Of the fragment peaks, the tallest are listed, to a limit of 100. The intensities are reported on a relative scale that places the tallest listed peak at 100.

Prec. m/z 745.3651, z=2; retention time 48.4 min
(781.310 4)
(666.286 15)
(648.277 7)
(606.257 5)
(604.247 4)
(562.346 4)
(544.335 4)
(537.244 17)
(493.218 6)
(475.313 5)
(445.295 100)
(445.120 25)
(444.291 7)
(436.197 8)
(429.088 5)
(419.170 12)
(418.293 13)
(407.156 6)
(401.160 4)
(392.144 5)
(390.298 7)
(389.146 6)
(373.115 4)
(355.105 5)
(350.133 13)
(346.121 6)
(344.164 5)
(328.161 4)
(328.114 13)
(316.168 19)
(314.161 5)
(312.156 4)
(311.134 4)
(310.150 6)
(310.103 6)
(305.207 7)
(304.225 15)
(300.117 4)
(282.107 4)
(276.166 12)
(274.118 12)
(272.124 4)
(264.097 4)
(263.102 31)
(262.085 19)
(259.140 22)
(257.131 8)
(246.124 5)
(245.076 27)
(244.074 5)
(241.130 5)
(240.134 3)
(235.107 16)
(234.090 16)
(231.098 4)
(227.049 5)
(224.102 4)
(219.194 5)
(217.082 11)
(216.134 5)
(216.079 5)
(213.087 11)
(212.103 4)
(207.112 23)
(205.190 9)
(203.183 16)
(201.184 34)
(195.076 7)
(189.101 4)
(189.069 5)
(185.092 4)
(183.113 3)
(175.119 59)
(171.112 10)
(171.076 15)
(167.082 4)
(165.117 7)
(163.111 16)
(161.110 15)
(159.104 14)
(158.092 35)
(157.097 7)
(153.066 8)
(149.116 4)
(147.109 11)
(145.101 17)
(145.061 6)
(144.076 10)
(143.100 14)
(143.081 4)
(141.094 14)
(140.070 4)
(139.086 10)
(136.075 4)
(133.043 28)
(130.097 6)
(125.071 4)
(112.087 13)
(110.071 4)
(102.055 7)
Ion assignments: y1 at 175.119 | y2 at 276.166 | y3 at 436.197 | y4 at 537.244 | y5 at 666.286 | y6 at 781.310 | b1 at 418.293 | b2 at 475.313 | b3 at 562.346 | y1-NH3 at 158.092 | y2-NH3 at 259.140 | y3-NH3 at 419.170 | y5-H2O at 648.277 | b3-H2O at 544.335 | a1 at 390.298 | int. DET-H2O at 328.114 | int. DET at 346.121 | int. SFD at 350.133 | int. FDE at 392.144 | int. GSFD at 407.156 | immonium E at 102.055 | immonium R-NH3 at 112.087 | immonium C(cam) at 133.043 | whole tag at 305.207
Putative peptide: (+304.21)-IGSFDETC(+57.02)TR
Match confidence: secure, 99%
Formula: C55[13C]7H100N17[15N]O22S
Calculated monoisotopic mass: 1488.7185 Da
Share of listed intensity explained: 30%
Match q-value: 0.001
Protein: 3-phosphoinositide-dependent protein kinase 1 (Pdpk1, O55173)

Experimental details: Sample species: Rattus rattus. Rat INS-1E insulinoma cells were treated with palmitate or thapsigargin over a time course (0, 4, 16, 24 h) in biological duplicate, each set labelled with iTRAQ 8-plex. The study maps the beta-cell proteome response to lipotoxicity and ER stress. Sample details: material: INS-1E insulinoma cells; strain: INS-1E. The protease here was trypsin. Run on LTQ Orbitrap Velos, fragmented with HCD.